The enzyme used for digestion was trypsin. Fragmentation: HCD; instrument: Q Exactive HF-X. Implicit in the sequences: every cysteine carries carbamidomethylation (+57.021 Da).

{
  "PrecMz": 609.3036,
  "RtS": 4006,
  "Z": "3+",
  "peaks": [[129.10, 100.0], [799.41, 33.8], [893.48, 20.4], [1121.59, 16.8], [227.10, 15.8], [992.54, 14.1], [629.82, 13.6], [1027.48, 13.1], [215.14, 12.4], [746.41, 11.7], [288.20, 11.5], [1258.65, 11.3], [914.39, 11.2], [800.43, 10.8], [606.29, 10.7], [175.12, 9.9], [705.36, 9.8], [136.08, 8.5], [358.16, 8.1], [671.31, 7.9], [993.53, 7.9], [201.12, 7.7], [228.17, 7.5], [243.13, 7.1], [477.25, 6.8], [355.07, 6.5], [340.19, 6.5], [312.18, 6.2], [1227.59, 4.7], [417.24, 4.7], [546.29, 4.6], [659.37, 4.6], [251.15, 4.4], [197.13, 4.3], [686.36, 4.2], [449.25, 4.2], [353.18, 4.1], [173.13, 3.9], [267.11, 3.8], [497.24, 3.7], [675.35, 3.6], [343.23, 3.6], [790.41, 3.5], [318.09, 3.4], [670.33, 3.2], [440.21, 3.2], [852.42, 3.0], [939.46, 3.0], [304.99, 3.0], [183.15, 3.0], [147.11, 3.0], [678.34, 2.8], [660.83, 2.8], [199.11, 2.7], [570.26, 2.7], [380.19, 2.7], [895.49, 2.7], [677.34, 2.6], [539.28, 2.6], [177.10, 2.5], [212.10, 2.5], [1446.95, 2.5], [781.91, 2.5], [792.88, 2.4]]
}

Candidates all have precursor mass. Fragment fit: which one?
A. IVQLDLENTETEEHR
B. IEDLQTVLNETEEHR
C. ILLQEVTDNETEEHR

Answer: B

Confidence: 99%
Explained peaks: 799.41 [b7], 1027.48 [y8], 215.14 [a2], 914.39 [y7], 175.12 [y1], 358.16 [b3], 671.31 [y5], 243.13 [b2], 312.18 [y2], 1227.59 [y10], 678.34 [y11(2+)], 570.26 [y4], 895.49 [b8-NH3]